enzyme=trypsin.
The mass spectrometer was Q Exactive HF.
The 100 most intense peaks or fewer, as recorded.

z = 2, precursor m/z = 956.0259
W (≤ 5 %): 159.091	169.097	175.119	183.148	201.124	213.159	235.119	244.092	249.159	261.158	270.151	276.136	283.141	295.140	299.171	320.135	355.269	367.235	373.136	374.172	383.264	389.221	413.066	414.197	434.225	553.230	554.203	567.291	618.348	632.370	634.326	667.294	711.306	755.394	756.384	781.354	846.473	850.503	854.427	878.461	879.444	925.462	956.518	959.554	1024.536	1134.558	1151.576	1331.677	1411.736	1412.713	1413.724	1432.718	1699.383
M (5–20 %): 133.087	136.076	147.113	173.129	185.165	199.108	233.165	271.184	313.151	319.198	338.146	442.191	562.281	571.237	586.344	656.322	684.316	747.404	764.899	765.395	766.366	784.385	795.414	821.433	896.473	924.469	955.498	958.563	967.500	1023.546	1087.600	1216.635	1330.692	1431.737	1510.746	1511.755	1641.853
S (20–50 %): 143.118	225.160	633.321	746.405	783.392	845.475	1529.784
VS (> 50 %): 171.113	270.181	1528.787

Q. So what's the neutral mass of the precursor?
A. Applying (m/z − 1.00728) × 2 yields 1910.037 Da.

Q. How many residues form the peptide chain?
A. 18 residues long.

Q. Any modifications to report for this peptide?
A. The answer is no.

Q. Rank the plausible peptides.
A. AVVIPTNEELVIAQDTAK
Chance of being right: 99%

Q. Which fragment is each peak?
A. 143.12 = a2, 147.11 = y1, 171.11 = b2, 185.17 = int. VI-CO, 199.11 = int. PT, 201.12 = y2-NH3, 213.16 = int. VI, 244.09 = int. NE, 270.18 = b3, 271.18 = b3 isotope, 295.14 = int. PTN-H2O, 313.15 = int. PTN, 319.20 = y3, 355.27 = a4, 373.14 = int. NEE, 383.26 = b4, 434.23 = y4, 442.19 = int. PTNE, 562.28 = y5, 571.24 = int. PTNEE, 633.32 = y6, 634.33 = y6 isotope, 684.32 = int. PTNEEL, 746.41 = y7, 747.40 = y7 isotope, 756.38 = y14-NH3^2, 764.90 = y14^2, 765.40 = y14^2 isotope, 821.43 = y15^2, 845.48 = y8, 846.47 = y8 isotope, 958.56 = y9, 1087.60 = y10, 1216.64 = y11, 1330.69 = y12, 1413.72 = y13-H2O, 1431.74 = y13, 1528.79 = y14, 1529.78 = y14 isotope

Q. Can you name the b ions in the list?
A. b2, b3 and b4.

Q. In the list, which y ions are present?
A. y1, y3, y4, y5, y6, y7, y8, y9, y10, y11, y12, y13, y14 and y15.